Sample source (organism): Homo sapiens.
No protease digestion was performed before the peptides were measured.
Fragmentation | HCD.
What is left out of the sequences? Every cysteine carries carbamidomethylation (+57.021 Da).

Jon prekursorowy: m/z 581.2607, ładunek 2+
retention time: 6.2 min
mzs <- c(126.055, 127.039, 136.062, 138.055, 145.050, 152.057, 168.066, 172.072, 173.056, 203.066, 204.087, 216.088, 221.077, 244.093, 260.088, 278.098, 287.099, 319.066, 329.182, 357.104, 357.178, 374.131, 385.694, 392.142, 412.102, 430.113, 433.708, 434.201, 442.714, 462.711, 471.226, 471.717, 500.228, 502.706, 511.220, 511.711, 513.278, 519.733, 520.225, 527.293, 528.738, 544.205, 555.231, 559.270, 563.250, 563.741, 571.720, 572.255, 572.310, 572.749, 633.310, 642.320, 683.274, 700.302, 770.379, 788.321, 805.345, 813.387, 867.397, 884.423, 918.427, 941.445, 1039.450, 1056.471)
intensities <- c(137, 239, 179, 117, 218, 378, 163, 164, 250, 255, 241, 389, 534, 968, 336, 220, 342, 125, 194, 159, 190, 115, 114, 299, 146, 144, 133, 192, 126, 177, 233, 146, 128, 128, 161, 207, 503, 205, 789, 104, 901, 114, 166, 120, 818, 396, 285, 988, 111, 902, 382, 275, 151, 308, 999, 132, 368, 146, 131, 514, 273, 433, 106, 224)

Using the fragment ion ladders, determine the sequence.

Charge 2+ and m/z 581.2607 put the neutral mass of the precursor at 1160.507 Da.

The y series goes from the C-terminus, and its starting value is water plus a proton (19.018):
y2 221.077: +202.059 = a gap, perhaps A + M, or D + S
y3 278.098: +57.021 = G
y4 392.142: +114.044 = N
y(n) 805.345: +413.203 = unidentified residues
y(n) 918.427: +113.082 = L/I
From the last y ion to the whole peptide (MH+): 243.09 = a gap, perhaps D + Q, or E + N, or G + W

b ladder (N-terminus first), start = proton (1.007):
b(n) 244.093: +243.086 = a gap, perhaps D + Q, or E + N, or G + W
b(n) 357.178: +113.085 = L/I
b(n) 513.278: +156.100 = R
b(n) 642.320: +129.042 = E
b(n) 770.379: +128.059 = Q
b(n) 884.423: +114.044 = N
b(n) 941.445: +57.022 = G
b(n) 1056.471: +115.026 = D
Whole peptide (MH+, less water) minus the last b ion: 87.03 = S

Combined: <gap 243.086>LREQNGDS. These steps give only the mass of each gap. Leu and Ile weigh the same, so both are written L.

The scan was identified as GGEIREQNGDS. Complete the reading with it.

GGE weighs 243.086, for the gap of 243.086.
Whole peptide: calculated 1160.506 Da, measured 1160.507.

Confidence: secure
Fragment annotation: 221.077 (y2); 278.098 (y3); 392.142 (y4); 805.345 (y7); 918.427 (y8); 244.093 (b3); 357.178 (b4); 513.278 (b5); 642.320 (b6); 770.379 (b7); 385.694 (b7^2); 884.423 (b8); 442.714 (b8^2); 941.445 (b9); 471.226 (b9^2); 1056.471 (b10); 528.738 (b10^2); 203.066 (y2-18); 260.088 (y3-18); 374.131 (y4-18); 788.321 (y7-17); 867.397 (b8-17); 433.708 (b8-18^2); 434.201 (b8-17^2); 462.711 (b9-17^2); 1039.450 (b10-17); 519.733 (b10-18^2); 520.225 (b10-17^2); 329.182 (a4); 572.255 (precursor-18^2); 572.749 (precursor-17^2); 172.072 (int. NG); 173.056 (int. GD); 287.099 (int. NGD); 527.293 (int. IREQ)